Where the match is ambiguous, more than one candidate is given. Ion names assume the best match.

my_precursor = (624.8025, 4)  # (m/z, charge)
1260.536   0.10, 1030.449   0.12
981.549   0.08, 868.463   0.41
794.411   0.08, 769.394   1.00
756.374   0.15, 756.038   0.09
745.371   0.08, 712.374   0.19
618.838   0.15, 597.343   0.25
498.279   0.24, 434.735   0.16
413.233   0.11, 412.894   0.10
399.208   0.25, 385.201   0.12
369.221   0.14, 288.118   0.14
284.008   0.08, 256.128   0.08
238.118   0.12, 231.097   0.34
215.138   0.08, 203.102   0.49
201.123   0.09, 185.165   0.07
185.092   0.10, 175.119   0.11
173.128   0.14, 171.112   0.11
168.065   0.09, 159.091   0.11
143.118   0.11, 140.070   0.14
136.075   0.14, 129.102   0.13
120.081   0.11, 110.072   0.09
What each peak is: 175.119 y1 +R; 399.208 y3 +HS; 498.279 y4 +V; 597.343 y5 +V; 712.374 y6 +N[Deamidated]; 769.394 y7 +G; 385.201 y7^2; 868.463 y8 +V; 434.735 y8^2; 981.549 y9 +L; 618.838 y12^2 +PGT; 412.894 y12^3; 756.038 y21^3; 231.097 b2 +TE; 288.118 b3 +G; 1260.536 b11; 203.102 a2; 143.118 internal GL-CO; 171.112 internal GL; 215.138 internal TL; 238.118 internal PGT-H2O; 256.128 internal PGT; 110.072 immonium H; 159.091 immonium W; 413.233 y12^3 M+1; 756.374 y21^3 M+1
Peptide matches:
  TEGLDWEDKDAPGTLVGN[Deamidated]VVHSR	secure, 99%
Modifications: deamidation on N18 | Molecular formula: C107H166N30O39 | Monoisotopic mass: 2495.1928 Da | From protein: Neurexophilin-2 (NXPH2, O95156) | Protein's organism: Homo sapiens | Observed mass: 2495.181 Da | Order not fixed by the main ion series: T1-E2, L4-A11, P12-T14, H21-S22

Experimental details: Sample from Homo sapiens. Dissociation method: HCD.